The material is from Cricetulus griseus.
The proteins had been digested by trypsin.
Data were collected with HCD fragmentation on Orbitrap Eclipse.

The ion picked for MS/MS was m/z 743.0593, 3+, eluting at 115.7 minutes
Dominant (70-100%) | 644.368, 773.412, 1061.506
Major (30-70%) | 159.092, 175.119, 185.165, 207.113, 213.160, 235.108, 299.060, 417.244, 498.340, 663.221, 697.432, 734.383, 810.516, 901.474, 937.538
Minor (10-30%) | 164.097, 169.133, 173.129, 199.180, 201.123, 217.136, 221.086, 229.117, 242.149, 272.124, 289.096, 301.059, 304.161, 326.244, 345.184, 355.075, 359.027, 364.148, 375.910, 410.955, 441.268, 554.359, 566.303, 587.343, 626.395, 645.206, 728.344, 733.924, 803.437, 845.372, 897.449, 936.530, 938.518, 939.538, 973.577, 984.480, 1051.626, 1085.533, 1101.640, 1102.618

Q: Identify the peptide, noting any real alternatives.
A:
  LVLLDLQGNSLC[Carbamidomethyl]QEGGILER, firm

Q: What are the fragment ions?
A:
- 175.119: y1
- 185.165: a2
- 213.160: b2
- 304.161: y2
- 326.244: b3
- 417.244: y3
- 441.268: int. VLLD
- 554.359: b5
- 587.343: y5
- 644.368: y6
- 773.412: y7
- 901.474: y8
- 1061.506: y9